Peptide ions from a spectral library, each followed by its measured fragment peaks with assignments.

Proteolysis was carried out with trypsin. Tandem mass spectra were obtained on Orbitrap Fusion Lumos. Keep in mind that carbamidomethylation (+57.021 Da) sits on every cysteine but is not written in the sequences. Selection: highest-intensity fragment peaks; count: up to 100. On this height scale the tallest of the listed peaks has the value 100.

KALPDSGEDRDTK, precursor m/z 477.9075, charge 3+
101.107 5 a1
102.055 2 immonium E
110.071 8
125.350 2
126.194 2
129.092 3
129.102 63 y1-H2O
130.086 10 y1-NH3
147.113 12 y1
149.877 2
154.956 2
155.118 7
156.775 2
157.134 11
180.013 2
182.128 5 b2-H2O
183.112 18 b2-NH3
183.149 3
185.092 7 internal PD-CO
197.164 8
198.918 2
200.138 5 b2
213.087 15 internal PD
215.144 2
220.119 13
221.104 3
230.149 9 y2-H2O
231.134 3 y2-NH3
240.134 5
248.114 37
248.159 43 y2
249.097 10
266.124 4
295.212 11 b3-H2O
296.196 6 b3-NH3
300.118 4 internal PDS
303.184 3
305.135 5
313.222 13 b3
326.171 4 b7-H2O^2
331.152 6
332.134 8
349.159 12
350.145 3
378.141 3
432.199 3
433.179 22
436.673 5
445.202 4 y8-H2O^2
450.210 7
460.191 24
461.172 10
472.565 4
496.202 3
511.298 2
519.290 7 y4
525.305 7 b5
634.310 11 y5
652.313 7 y12^2
660.254 14
763.356 4 y6
775.286 4
800.352 4
820.384 7 y7
821.374 3
872.336 50
907.410 51 y8
924.708 2
985.433 3
991.390 3
1022.433 26 y9
1056.468 10
1101.479 19 y10-H2O
1119.474 13
1119.489 100 y10
1167.528 7 b11-NH3
1184.557 14 b11
1232.576 17 y11
Conf.: 0.99

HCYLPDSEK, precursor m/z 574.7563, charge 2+
102.054 6 immonium E
107.373 1
108.383 1
110.071 46 immonium H
110.093 1
129.102 12 y1-H2O
130.086 9 y1-NH3
134.006 2
147.113 19 y1
148.148 4
148.159 3
155.093 14
171.867 2
173.124 2
175.118 7
201.087 3
201.124 3
213.087 3
215.138 32
217.081 3
219.767 2
240.133 3
243.133 20
258.144 5 y2-H2O
260.196 6
270.102 5 a2
272.169 4
276.155 4 y2
281.070 3
298.097 28 b2
300.117 3 internal PDS
314.169 2
315.168 9
324.100 7
352.139 5
363.188 14 y3
417.219 8
429.160 2 internal PDSE
437.185 4 b7^2
443.147 6 b3-H2O
461.159 8 b3
504.253 24
511.261 8
546.247 5
557.261 4 y5-H2O
617.337 19
688.348 8 y6
732.362 11
786.316 5 b6
819.392 15
851.410 17 y7
855.318 3
876.392 6
889.404 3
906.425 91
1011.447 26 y8
1017.445 10
1035.455 12
1036.474 7
1148.503 100 p
Conf.: 0.99